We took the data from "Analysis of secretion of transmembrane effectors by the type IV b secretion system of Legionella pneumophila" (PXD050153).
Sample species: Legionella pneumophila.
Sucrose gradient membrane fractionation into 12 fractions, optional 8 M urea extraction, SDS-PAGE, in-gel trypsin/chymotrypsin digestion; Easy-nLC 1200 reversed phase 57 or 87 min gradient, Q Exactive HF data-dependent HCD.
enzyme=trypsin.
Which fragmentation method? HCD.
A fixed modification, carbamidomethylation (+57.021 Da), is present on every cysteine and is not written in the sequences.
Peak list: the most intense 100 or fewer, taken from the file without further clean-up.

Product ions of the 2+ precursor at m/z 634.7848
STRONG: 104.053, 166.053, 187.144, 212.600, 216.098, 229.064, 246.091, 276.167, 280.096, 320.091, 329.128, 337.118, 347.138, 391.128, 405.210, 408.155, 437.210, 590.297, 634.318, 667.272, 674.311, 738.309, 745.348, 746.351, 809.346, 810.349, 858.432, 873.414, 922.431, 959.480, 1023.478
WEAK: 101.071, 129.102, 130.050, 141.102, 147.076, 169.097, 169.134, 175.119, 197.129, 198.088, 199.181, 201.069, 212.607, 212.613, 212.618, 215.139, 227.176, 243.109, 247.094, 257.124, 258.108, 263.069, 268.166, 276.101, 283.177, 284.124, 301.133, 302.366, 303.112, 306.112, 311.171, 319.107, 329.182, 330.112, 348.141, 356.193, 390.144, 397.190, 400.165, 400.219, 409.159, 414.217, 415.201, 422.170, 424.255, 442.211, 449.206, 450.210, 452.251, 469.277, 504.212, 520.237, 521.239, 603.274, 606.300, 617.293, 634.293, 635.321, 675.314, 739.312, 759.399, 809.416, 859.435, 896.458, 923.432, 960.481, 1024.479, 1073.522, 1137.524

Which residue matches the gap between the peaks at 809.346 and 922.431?
Difference 113.085, in line with leucine or isoleucine (L/I) (residue mass 113.084).

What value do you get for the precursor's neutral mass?
Applying (m/z − 1.00728) × 2 yields 1267.555 Da.

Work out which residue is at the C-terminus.
R, arginine.

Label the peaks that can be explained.
175.119 y1
276.167 y2
405.210 y3
520.237 y4
667.272 y5
738.309 y6
809.346 y7
922.431 y8
1023.478 y9
1137.524 y10
246.091 b2
347.138 b3
603.274 y5-CH4SO
674.311 y6-CH4SO
745.348 y7-CH4SO
858.432 y8-CH4SO
959.480 y9-CH4SO
1073.522 y10-CH4SO
229.064 b2-NH3
329.128 b3-H2O
330.112 b3-NH3
442.211 b4-H2O
187.144 int. TI-CO
197.129 int. TI-H2O
198.088 int. NT-H2O
215.139 int. TI
216.098 int. NT
263.069 int. M(ox)D
311.171 int. NTI-H2O
329.182 int. NTI
400.219 int. NTIA
104.053 imm M
247.094 b2 13C
348.141 b3 13C
521.239 y4 13C
675.314 y6-CH4SO 13C
739.312 y6 13C
746.351 y7-CH4SO 13C
810.349 y7 13C
859.435 y8-CH4SO 13C
923.432 y8 13C
960.481 y9-CH4SO 13C
1024.479 y9 13C

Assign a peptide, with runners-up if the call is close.
MNTIAAM(ox)DETR
Confidence in the match: confident, 99%

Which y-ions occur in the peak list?
y1, y2, y3, y4, y5, y6, y7, y8, y9 and y10.

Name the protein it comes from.
DNA-binding protein (C3928_07785, A0A2S6EZP5), residues 1 to 11 (shared; other genes: 4).

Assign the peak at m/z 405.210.
m/z 405.210, ion y3, the last 3 residues (ETR), charge 1+.

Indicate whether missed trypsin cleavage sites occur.
Missed sites: 0.